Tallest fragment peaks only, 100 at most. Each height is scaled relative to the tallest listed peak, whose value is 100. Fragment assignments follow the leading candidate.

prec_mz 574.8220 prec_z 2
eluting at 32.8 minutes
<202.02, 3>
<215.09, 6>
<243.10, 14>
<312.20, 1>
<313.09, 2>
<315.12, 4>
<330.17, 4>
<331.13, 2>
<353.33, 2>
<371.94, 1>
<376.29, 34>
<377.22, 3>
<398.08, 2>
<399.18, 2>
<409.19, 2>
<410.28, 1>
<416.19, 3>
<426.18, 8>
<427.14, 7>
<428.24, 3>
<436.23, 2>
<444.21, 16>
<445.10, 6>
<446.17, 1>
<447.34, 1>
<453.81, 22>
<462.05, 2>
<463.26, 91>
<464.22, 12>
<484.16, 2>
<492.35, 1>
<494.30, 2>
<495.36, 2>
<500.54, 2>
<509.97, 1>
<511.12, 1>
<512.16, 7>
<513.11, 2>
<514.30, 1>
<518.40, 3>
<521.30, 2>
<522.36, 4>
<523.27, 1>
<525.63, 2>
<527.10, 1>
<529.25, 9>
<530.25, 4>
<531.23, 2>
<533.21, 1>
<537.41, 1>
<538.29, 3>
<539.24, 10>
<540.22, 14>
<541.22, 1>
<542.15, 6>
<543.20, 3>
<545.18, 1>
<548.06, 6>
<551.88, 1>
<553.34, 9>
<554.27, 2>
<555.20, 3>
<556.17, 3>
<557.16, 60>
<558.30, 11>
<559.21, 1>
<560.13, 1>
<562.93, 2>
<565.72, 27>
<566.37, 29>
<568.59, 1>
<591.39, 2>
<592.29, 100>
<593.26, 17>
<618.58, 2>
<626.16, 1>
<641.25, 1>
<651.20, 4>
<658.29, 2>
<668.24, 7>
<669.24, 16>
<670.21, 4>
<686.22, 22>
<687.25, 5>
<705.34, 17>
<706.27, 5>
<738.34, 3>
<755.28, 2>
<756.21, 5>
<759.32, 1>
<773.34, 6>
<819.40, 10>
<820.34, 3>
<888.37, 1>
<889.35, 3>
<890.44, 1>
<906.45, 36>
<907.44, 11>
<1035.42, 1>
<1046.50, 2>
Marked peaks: {"376.29": "y1", "463.26": "y2", "592.29": "y3", "705.34": "y4", "819.40": "y5", "906.45": "y6", "453.81": "y6^2", "243.10": "b2", "330.17": "b3", "444.21": "b4", "557.16": "b5", "686.22": "b6", "773.34": "b7", "889.35": "y6-NH3", "426.18": "b4-H2O", "539.24": "b5-H2O", "540.22": "b5-NH3", "668.24": "b6-H2O", "669.24": "b6-NH3", "755.28": "b7-H2O", "756.21": "b7-NH3", "215.09": "a2", "416.19": "a4", "529.25": "a5", "565.72": "parent-H2O^2", "377.22": "y1 isotope", "445.10": "b4 isotope", "464.22": "y2 isotope", "541.22": "b5-NH3 isotope", "558.30": "b5 isotope", "593.26": "y3 isotope", "670.21": "b6-NH3 isotope", "687.25": "b6 isotope", "706.27": "y4 isotope", "820.34": "y5 isotope", "890.44": "y6-NH3 isotope", "907.44": "y6 isotope"}
Best match: IESNLESK(+229.16) [99%]
PTMs: a TMT 6/10/11-plex tag on K8
Elemental formula: C46[13C]4H86N11[15N]O18
Calculated mass: 1147.6288 Da
Error: +0.6 ppm
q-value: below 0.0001
Protein match: Reticulon-4 (RTN4, Q9NQC3)
Position in protein: 412-419

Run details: The sample material stems from Homo sapiens. The digesting enzyme was trypsin. Fragmentation by CID; spectra measured on Orbitrap Fusion Lumos. MS2 resolution: low (0.5 m/z tolerance).